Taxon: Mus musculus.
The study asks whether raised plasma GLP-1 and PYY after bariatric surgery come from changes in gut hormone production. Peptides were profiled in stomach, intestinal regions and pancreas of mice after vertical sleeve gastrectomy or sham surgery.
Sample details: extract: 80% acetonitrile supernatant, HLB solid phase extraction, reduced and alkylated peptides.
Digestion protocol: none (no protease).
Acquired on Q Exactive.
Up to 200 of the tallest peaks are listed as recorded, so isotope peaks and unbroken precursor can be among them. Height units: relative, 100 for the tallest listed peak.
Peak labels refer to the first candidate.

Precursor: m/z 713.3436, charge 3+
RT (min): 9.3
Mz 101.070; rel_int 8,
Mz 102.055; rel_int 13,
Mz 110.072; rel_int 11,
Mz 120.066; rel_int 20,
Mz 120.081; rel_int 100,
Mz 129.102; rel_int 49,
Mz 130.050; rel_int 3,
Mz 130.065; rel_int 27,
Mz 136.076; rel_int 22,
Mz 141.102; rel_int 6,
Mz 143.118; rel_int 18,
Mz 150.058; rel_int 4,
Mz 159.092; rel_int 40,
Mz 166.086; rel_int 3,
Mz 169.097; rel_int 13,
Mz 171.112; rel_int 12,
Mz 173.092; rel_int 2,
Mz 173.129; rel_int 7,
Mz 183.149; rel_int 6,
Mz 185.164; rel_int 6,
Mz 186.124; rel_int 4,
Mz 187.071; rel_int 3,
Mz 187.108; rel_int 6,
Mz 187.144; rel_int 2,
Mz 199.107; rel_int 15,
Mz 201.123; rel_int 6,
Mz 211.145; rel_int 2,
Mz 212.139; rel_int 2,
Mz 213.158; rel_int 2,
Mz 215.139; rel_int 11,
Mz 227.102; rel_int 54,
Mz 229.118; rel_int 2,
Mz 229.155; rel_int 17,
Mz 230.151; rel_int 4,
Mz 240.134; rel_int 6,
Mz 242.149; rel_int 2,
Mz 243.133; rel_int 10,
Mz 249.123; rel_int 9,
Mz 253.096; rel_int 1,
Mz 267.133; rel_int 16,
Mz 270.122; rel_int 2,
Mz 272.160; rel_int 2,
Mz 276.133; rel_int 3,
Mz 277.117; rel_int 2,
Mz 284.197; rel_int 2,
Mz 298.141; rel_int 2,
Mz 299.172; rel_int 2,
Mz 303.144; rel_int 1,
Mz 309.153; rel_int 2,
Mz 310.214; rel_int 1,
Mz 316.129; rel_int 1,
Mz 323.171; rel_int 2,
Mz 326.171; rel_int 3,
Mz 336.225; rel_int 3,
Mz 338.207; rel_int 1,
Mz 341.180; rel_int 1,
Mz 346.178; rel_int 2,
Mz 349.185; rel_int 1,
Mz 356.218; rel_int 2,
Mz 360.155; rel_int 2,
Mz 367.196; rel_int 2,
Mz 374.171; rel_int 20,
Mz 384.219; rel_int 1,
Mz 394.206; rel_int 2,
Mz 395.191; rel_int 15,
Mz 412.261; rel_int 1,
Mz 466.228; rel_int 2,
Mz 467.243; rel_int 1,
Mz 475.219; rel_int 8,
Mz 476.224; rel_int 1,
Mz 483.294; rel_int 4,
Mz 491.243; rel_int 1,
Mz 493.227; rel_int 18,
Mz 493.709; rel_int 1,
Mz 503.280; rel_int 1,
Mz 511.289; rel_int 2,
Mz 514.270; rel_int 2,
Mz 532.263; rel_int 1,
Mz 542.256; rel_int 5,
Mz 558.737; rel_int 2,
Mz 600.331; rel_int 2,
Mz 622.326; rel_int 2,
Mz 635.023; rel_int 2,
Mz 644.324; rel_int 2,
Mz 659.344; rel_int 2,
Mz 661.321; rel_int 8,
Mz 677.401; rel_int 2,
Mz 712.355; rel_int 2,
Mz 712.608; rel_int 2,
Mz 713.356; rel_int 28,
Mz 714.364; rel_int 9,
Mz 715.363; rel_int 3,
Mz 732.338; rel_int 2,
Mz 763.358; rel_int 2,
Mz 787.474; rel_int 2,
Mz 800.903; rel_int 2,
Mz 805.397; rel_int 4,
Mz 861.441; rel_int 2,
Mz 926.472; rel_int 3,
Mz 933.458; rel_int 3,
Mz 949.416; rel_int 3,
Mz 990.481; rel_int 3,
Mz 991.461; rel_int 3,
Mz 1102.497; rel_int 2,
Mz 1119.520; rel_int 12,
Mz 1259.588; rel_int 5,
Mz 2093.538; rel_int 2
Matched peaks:
  120.066 y1+
  267.133 y2+
  493.227 y4+
  661.321 y6+
  171.112 b2+
  272.160 b3+
  805.397 b7+
  933.458 b8+
  467.243 b8++
  990.481 b9+
  1119.520 b10+
  102.055 y1-H2O+
  249.123 y2-H2O+
  475.219 y4-H2O+
  511.289 b5-H2O+
  394.206 b7-H2O++
  1102.497 b10-NH3+
  143.118 a2+
  240.134 internal-APA
  298.141 internal-APE
  341.180 internal-TAPA
  374.171 internal-PEF
  395.191 internal-PAPE
  542.256 internal-PAPEF
  101.070 imm Q
  120.081 imm F
  159.092 imm W
  476.224 y4-H2O+ iso1
Rank 1: AVTKEEFQGEWTAPAPEFT
Probability correct: 0.99
Could also be: none
Formula: C98H140N22O32
Calculated mass: 2137.0004 Da
Precursor error: +4.0 ppm
Backbone bonds with an ion: 10 of 18
From protein: Small ribosomal subunit protein uS2 (Rpsa, P14206)
Location: 221-239